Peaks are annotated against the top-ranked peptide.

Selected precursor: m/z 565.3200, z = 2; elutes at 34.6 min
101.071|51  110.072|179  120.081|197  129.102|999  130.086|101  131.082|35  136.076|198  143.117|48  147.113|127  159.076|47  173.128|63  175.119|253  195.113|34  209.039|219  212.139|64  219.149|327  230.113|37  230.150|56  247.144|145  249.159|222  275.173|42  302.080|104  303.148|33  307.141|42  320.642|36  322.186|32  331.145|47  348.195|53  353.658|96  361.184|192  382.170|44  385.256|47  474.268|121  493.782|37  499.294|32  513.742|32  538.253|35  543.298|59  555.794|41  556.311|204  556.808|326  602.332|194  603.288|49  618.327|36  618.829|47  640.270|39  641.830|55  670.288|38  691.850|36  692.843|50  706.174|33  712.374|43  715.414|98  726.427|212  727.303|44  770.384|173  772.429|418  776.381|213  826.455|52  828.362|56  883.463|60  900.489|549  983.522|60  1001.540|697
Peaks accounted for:
175.119  y1+
361.184  y3+
474.268  y4+
602.332  y5+
715.414  y6+
772.429  y7+
900.489  y8+
1001.540  y9+
230.150  b2+
883.463  y8-NH3+
983.522  y9-H2O+
212.139  b2-H2O+
556.311  parent-H2O++
556.808  parent-NH3++
101.071  imm Q
Possible sequences:
  KTQGLQIGER, 0.99
Mods: none
Formula: C47H84N16O16
Monoisotopic mass: 1128.6251 Da
Mass error: +0.3 ppm
Matched intensity: 40%
Backbone bonds with an ion: 8 of 9
Neutral mass: 1128.625 Da
Order taken from the database: G8-E9

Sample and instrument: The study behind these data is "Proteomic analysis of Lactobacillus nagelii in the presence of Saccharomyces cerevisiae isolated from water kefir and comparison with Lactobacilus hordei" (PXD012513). Label-free proteomics of water kefir lactic acid bacteria (Lactobacillus nagelii and Lactobacillus hordei) grown alone or in co-culture with Saccharomyces cerevisiae, to predict metabolic exchange between bacteria and yeast. Cultures were grown in water kefir medium for 10 h in triplicate; this dataset holds a single-culture L. hordei run. Conditions of this sample: organism: Liquorilactobacillus hordei; strain: TMW 1.1822; material: whole culture cells; treatment: none (single culture); time: 10 hour; medium: water kefir medium. Proteolysis: trypsin. Acquisition details: instrument Q Exactive HF, fragmentation HCD.